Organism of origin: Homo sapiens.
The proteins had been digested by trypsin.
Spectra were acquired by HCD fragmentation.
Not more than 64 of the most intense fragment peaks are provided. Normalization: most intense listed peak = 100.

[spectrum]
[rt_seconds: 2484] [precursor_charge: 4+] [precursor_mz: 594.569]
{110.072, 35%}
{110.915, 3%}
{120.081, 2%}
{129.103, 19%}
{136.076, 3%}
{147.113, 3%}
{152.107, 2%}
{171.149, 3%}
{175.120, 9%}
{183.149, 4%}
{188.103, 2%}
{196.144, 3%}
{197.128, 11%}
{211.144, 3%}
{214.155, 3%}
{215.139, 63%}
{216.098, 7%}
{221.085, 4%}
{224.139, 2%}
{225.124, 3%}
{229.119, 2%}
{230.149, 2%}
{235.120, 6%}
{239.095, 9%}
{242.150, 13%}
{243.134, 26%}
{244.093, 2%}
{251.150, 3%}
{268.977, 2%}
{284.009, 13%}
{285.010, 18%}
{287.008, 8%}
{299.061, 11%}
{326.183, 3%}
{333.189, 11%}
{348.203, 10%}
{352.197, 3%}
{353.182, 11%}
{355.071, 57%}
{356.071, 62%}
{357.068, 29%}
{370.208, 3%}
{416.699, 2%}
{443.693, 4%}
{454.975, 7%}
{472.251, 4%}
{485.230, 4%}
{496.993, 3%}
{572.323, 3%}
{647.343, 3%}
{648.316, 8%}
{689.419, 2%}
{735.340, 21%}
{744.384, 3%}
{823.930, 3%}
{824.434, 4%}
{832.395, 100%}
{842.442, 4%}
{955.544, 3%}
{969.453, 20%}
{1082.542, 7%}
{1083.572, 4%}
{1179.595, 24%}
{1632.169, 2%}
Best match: LENTKQQLQLPLHPSWEASR 99%
Modified residues: none; Elemental formula: C105H167N31O32; Calculated mass: 2374.2393 Da; Intensity explained: 56%
Annotated peaks: imm(H) (110.072); y1 (175.120); internal LP-CO (183.149); internal NT-CO (188.103); internal LP (211.144); internal QL-CO (214.155); a2 (215.139); internal NT (216.098); b2-H2O (225.124); internal TK (230.149); internal HP (235.120); internal QL (242.150); b2 (243.134); internal EN (244.093); internal LH (251.150); y3 (333.189); internal PLH (348.203); internal QQL (370.208); y7 2+ (416.699); internal NTKQ (472.251); y8 2+ (485.230); y5 (648.316); y6 (735.340); b7-H2O (824.434); y7 (832.395); b7 (842.442); y8 (969.453); y9 (1082.542); b9 (1083.572); y10 (1179.595)